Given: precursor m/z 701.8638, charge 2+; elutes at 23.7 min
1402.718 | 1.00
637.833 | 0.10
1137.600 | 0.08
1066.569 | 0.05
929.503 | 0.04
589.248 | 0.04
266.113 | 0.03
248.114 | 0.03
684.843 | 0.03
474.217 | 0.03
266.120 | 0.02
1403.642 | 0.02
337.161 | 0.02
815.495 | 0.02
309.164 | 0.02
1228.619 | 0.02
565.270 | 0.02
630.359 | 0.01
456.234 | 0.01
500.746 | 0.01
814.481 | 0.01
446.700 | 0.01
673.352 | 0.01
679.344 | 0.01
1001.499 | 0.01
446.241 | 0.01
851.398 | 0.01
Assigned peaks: {"630.359": "y5", "814.481": "y7 +IA", "929.503": "y8 +D", "1066.569": "y9 +H", "1137.600": "y10 +A", "637.833": "y11++ +H", "673.352": "y12++ +A", "266.120": "b3 +GAH", "337.161": "b4 +A", "474.217": "b5 +H", "589.248": "b6 +D", "500.746": "b10++", "1228.619": "b12 +LD", "248.114": "b3-H2O", "309.164": "a4", "1402.718": "parent"}
Rank 1: GAHAHDIAQVLDR (99%)
PTMs: none
Formula: C59H95N21O19
Monoisotopic mass: 1401.7113 Da
Mass error: +1.2 ppm
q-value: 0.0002
Protein: Cysteine desulfurase (CCNA_01936, A0A0H3CAQ0)
Protein positions: 343-355
Taxon: Caulobacter vibrioides
Residues whose order the peaks leave open: I7-A8, Q9-V10, L11-D12

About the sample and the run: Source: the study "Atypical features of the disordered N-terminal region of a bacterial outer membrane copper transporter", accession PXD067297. Taxon: Caulobacter vibrioides NA1000. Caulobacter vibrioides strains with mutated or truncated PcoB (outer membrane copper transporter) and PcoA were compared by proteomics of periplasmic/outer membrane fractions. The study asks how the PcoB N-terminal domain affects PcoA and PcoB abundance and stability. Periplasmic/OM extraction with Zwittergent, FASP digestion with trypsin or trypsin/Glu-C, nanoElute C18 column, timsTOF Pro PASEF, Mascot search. Sample details: strain: NA1000; medium: PYE. Digest: trypsin. Spectra were acquired on timsTOF Pro.